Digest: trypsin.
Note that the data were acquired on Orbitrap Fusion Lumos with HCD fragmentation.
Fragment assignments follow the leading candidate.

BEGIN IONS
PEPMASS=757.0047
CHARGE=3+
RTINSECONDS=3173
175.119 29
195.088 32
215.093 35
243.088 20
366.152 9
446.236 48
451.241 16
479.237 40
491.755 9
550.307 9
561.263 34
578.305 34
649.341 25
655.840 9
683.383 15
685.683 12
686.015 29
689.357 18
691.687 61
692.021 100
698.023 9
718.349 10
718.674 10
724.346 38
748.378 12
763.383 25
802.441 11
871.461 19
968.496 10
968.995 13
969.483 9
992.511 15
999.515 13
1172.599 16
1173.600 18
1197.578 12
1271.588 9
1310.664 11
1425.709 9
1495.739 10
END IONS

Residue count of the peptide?
Length: 21 residues.

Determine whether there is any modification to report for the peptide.
Yes, list phosphorylation on S11 and phosphorylation on S14.

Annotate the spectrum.
175.119 [y1 +R], 446.236 [y4 +GVD], 561.263 [y5 +D], 689.357 [y6 +K], 802.441 [y7 +L], 195.088 [b2 +HG], 366.152 [b5 +GGG], 479.237 [b6 +I], 578.305 [b7 +V], 649.341 [b8 +A], 763.383 [b9 +N], 871.461 [y8-H3PO4], 999.515 [y9-H3PO4], 451.241 [a6], 550.307 [a7], 724.346 [prec-H3PO4+++]

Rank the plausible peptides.
1. HGGGGIVANLS(ph)EQS(ph)LKDGVDR (confidence 99%)

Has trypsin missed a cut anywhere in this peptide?
1 skipped, after K16.

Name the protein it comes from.
Protein phosphatase 1 regulatory subunit 7 (Ppp1r7, Q3UM45), residues 35 to 55.

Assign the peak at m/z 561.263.
The peak at m/z 561.263 comes from y5, that is, the last 5 residues (DGVDR), charge 1+.

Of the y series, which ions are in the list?
y1, y4, y5, y6 and y7.